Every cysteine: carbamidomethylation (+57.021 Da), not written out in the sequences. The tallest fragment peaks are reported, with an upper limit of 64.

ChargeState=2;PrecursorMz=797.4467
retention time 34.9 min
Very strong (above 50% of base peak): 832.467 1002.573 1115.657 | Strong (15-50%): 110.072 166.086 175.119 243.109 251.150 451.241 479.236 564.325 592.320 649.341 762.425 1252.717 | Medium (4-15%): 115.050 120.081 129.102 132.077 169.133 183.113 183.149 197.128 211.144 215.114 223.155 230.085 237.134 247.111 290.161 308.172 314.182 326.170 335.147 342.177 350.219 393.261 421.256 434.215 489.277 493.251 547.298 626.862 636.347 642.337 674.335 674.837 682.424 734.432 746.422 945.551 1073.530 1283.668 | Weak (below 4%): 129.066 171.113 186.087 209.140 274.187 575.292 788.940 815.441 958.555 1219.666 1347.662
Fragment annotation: y(1)+ +R at 175.119, y(2)+ +V at 274.187, y(4)+ +NT at 489.277, y(5)+ +F at 636.347, y(7)+ +PV at 832.467, y(8)+ +L at 945.551, y(9)+ +G at 1002.573, y(10)+ +L at 1115.657, y(11)+ +H at 1252.717, y(11)++ at 626.862, b(2)+ +GG at 115.050, b(3)+ +Q at 243.109, b(4)+ +V at 342.177, b(5)+ +H at 479.236, b(6)+ +L at 592.320, b(7)+ +G at 649.341, b(8)+ +L at 762.425, b(10)+ +PV at 958.555, b(12)+ +FN at 1219.666, y(7)-NH3+ at 815.441, b(6)-NH3+ at 575.292, a(3)+ at 215.114, a(4)+ at 314.182, a(5)+ at 451.241, a(6)+ at 564.325, a(8)+ at 734.432, p-NH3++ at 788.940, int. PV-CO at 169.133, int. LG at 171.113, int. LP-CO at 183.149, int. GQ at 186.087, int. PV at 197.128, int. VH-CO at 209.140, int. LP at 211.144, int. HL-CO at 223.155, int. VH at 237.134, int. HL at 251.150, int. HLG at 308.172, int. VHL at 350.219, int. HLGL at 421.256, H immonium at 110.072, F immonium at 120.081
Interpretation: GGQVHLGLPVFNTVR 0.99
Protein: Succinate--CoA ligase [ADP-forming] subunit alpha (sucD, B6EHV7)
Protein's organism: Aliivibrio salmonicida
Observed mass: 1592.879 Da
Stretches of unproven order: P9-V10

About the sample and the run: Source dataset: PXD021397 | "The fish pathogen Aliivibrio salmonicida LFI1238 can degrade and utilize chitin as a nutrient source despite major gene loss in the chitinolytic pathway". This sample is of Aliivibrio salmonicida LFI1238 origin. The peptides come from proteins digested with trypsin. The measurements used Q Exactive as the mass spectrometer and HCD for fragmentation.